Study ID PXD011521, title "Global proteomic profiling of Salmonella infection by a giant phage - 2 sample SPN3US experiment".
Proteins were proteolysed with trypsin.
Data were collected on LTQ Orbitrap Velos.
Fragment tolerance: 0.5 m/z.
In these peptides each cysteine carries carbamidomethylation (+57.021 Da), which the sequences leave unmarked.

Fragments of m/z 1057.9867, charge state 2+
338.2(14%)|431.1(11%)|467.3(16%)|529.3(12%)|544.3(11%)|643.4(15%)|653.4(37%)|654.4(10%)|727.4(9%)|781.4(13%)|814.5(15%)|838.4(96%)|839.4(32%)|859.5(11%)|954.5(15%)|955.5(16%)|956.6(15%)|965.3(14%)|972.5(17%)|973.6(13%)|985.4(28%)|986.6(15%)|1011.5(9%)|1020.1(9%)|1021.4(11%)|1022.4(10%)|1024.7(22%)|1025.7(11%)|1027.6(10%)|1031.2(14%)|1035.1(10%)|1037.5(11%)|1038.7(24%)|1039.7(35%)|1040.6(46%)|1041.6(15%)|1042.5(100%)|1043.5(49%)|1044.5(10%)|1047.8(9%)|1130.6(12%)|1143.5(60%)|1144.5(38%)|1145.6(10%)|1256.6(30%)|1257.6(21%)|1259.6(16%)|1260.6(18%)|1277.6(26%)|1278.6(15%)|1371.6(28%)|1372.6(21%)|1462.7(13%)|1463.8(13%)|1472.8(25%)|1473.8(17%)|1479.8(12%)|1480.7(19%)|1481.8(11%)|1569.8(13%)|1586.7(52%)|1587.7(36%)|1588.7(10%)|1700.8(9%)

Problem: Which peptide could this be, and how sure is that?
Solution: GETQINTDLTGFGQWEYR
Confidence in the match: very strong, 99%
Competing matches: none found

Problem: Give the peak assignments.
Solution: y8 = 1042.5 | y6 = 838.4 | y9 = 1143.5 | y13 = 1586.7 | y8 13C = 1043.5 | y9 13C = 1144.5 | y4 = 653.4 | y13 13C = 1587.7 | y6 13C = 839.4 | y10 = 1256.6 | y11 = 1371.6 | y7 = 985.4 | b12 = 1277.6 | y12 = 1472.8 | y11 13C = 1372.6 | y10 13C = 1257.6 | b12-NH3 = 1260.6 | y12 13C = 1473.8 | b9 = 972.5 | b9-NH3 = 955.5 | y3 = 467.3 | b12-H2O = 1259.6 | b9-H2O = 954.5 | b6 = 643.4 | b12 13C = 1278.6 | y7 13C = 986.6 | y2 = 338.2 | y5 = 781.4 | b14 = 1462.7 | b9 13C = 973.6 | b14 13C = 1463.8 | b5 = 529.3 | b11 = 1130.6 | b8 = 859.5 | y4 13C = 654.4 | b7-NH3 = 727.4

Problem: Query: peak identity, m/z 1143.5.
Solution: m/z 1143.5 corresponds to y9, i.e. the last 9 residues (TGFGQWEYR), charge 1+.

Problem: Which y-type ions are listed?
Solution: y2, y3, y4, y5, y6, y7, y8, y9, y10, y11, y12 and y13.

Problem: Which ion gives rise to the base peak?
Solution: The m/z 1042.5 peak is y8, meaning the last 8 residues (GFGQWEYR), charge 1+.

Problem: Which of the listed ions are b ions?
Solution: b5, b6, b8, b9, b11, b12 and b14.